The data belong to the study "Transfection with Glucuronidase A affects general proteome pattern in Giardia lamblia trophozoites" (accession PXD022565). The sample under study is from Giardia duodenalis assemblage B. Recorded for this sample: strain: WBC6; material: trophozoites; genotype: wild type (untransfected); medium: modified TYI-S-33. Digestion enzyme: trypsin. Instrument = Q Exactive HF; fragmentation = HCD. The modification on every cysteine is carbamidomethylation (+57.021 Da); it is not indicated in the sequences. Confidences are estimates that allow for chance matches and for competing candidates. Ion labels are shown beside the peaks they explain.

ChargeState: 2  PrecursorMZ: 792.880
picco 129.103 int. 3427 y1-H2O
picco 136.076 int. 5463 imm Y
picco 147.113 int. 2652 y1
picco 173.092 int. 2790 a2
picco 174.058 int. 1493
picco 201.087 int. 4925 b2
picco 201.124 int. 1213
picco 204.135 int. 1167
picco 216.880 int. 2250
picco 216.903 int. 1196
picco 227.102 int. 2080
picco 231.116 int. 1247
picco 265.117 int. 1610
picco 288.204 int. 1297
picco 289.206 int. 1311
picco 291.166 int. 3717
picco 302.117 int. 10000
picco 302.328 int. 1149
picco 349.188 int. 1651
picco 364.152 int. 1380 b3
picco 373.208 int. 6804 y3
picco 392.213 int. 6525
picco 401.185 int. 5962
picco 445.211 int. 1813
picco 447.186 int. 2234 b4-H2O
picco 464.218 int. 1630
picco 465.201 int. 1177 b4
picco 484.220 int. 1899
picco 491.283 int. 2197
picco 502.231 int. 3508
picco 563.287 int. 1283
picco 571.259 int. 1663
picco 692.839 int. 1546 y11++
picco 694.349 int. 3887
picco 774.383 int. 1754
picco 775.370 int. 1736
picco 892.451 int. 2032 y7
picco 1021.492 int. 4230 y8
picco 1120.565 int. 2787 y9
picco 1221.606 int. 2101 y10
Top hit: AEYTVENNYKPEK, firm
Mods: none; Chemical formula: C70H105N17O25; Explained intensity: 40%; Backbone bonds with an ion: 7 of 12; Stretches of unproven order: A1-E2, N7-K10, P11-E12